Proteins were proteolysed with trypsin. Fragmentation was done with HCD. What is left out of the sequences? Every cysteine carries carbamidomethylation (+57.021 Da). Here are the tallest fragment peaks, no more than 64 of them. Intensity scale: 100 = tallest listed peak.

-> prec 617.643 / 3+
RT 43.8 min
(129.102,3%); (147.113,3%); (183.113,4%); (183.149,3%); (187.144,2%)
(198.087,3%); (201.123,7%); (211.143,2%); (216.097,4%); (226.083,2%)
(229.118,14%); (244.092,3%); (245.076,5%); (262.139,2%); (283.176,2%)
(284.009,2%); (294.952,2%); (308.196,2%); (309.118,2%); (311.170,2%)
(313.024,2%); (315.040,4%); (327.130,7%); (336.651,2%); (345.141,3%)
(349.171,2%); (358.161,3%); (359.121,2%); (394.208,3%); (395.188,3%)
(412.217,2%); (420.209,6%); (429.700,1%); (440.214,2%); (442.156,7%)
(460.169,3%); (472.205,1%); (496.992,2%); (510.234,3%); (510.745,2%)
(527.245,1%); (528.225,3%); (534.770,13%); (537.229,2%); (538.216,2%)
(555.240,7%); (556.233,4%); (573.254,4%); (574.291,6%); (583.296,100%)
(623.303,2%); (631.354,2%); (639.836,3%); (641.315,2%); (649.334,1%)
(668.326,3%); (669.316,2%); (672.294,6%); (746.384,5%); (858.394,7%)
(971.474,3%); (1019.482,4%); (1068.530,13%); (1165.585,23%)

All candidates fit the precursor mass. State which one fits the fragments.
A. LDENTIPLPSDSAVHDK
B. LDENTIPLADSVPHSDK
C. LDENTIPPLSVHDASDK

C, namely LDENTIPPLSVHDASDK. Matched b and y fragment ions: 13 for A, 12 for B and 18 for C.

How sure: 99%
Peaks accounted for: 129.10 -> y1-H2O; 147.11 -> y1; 183.15 -> internal IP-CO; 198.09 -> internal NT-H2O; 201.12 -> a2; 211.14 -> internal IP; 216.10 -> internal NT; 226.08 -> internal EN-H2O; 229.12 -> b2; 244.09 -> internal EN; 245.08 -> internal DE; 262.14 -> y2; 308.20 -> internal IPP; 327.13 -> internal ENT-H2O; 336.65 -> y6++; 345.14 -> internal ENT; 349.17 -> y3; 358.16 -> b3; 359.12 -> internal DEN; 420.21 -> y4; 429.70 -> y8++; 460.17 -> internal DENT; 472.21 -> b4; 534.77 -> y10++; 555.24 -> b5-H2O; 573.25 -> b5; 574.29 -> y11-H2O++; 583.30 -> y11++; 631.35 -> internal PPLSVH; 639.84 -> y12++; 649.33 -> internal PLSVHD; 668.33 -> b6-H2O; 672.29 -> y6; 858.39 -> y8; 971.47 -> y9; 1068.53 -> y10; 1165.59 -> y11